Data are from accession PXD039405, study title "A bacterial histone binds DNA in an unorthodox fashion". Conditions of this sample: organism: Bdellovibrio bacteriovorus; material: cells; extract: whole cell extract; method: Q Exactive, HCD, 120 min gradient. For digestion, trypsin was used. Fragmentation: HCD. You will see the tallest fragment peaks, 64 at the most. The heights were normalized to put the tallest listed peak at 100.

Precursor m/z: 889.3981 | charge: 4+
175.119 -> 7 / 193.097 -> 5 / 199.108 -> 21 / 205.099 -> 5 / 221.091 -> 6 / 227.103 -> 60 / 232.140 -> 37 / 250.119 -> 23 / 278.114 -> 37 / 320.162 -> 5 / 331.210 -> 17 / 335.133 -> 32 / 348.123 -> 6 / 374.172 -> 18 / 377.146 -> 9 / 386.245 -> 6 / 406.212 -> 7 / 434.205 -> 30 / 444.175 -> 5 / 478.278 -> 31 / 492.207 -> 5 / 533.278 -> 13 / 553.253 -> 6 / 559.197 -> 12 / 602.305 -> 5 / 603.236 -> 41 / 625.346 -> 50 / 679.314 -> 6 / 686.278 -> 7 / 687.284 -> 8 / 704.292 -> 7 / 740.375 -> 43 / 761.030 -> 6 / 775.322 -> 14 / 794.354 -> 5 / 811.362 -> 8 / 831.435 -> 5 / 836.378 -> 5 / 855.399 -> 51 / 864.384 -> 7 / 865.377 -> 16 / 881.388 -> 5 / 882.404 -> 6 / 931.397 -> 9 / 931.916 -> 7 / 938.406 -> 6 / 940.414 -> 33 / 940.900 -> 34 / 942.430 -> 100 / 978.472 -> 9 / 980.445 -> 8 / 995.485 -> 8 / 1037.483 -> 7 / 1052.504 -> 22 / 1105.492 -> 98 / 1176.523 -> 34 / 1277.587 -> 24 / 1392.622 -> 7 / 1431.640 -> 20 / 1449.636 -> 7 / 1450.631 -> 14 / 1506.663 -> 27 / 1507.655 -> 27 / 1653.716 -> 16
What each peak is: 175.12 y1 | 193.10 internal-YG-CO | 199.11 internal-PE-CO | 205.10 internal-FG | 221.09 internal-YG | 227.10 internal-PE | 232.14 y2 | 250.12 a2 | 278.11 b2 | 320.16 internal-YGV | 331.21 y3 | 335.13 b3 | 348.12 internal-TDM | 374.17 internal-PEF | 377.15 internal-FGGD | 406.21 a4 | 434.21 b4 | 478.28 y4 | 533.28 b5 | 553.25 y9++ | 625.35 y5 | 679.31 b6-NH3 | 740.38 y6 | 811.36 b7 | 855.40 y7 | 864.38 b8-H2O | 865.38 b8-NH3 | 882.40 b8 | 931.40 y17-H2O++ | 940.41 y17++ | 942.43 y8 | 978.47 b9-NH3 | 995.49 b9 | 1052.50 b10 | 1105.49 y9 | 1176.52 y10 | 1277.59 y11 | 1392.62 y12 | 1431.64 b13 | 1449.64 y13 | 1506.66 y14 | 1507.66 y14 iso1 | 1653.72 y15
First choice: NYGVVYDALGYTDMLPEFGGDTAYSDDFFVGR
Estimated confidence: high, 99%
Lower-ranked matches: nothing close
Formula: C162H224N36O53S | Monoisotopic mass: 3553.5660 Da | Explained intensity: 83% | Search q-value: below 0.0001 | Source protein: Outer membrane porin F (ompF, P02931) | Organism: Escherichia coli | Residues whose order the peaks leave open: N1-Y2, Y6-D7, Y11-D13, M14-L15, P16-E17